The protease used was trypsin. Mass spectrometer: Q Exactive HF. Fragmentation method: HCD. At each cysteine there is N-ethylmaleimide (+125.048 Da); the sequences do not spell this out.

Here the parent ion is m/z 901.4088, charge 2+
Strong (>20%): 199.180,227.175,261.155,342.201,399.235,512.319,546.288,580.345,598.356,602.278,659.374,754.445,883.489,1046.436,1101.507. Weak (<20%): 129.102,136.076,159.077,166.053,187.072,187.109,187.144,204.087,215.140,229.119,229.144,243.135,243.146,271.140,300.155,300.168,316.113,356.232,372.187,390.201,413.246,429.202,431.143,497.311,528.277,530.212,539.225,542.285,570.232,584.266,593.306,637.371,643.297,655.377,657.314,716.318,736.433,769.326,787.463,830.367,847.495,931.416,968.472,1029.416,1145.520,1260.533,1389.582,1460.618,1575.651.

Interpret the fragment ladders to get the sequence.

Precursor (2+) at m/z 901.4088: neutral mass 1800.803 Da.

y ladder, read from the C-terminal end, beginning with water plus a proton (19.018):
y ion 602.278: +583.260 = an open gap
y ion 716.318: +114.040 = N
y ion 830.367: +114.049 = N
y ion 931.416: +101.049 = T
y ion 1046.436: +115.020 = D
y ion 1145.520: +99.084 = V
y ion 1260.533: +115.013 = D
y ion 1389.582: +129.049 = E
y ion 1460.618: +71.036 = A
y ion 1575.651: +115.033 = D
The whole peptide (MH+) lies 226.16 above the last y ion, matching perhaps L/I + L/I

Stepping through the b ions from the N-terminus, beginning from a proton (1.007):
b2 227.175: +226.168 = perhaps L/I + L/I
b3 342.201: +115.026 = D
b4 413.246: +71.045 = A
b5 542.285: +129.039 = E
b6 657.314: +115.029 = D

What the steps support is [226.168 Da]DAEDVDTNN[583.260 Da]; they leave the rest open.

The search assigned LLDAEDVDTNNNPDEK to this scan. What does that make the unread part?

LL weighs 226.168, for the gap of 226.168.
NPDEK weighs 583.260, for the gap of 583.260.
The whole peptide comes to 1800.801 Da, against 1800.803 measured.

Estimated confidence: very strong
Peak identities: y1-H2O (129.102), a2 (199.180), b2 (227.175), int LDA (300.155), int DAE (316.113), b3 (342.201), b4 (413.246), int LDAE (429.202), int DAED (431.143), b5 (542.285), y5-H2O (584.266), y5 (602.278), b6 (657.314), y6 (716.318), y7 (830.367), y8 (931.416), y9-NH3 (1029.416), y9 (1046.436), y10 (1145.520), y11 (1260.533), y12 (1389.582), y13 (1460.618), y14 (1575.651)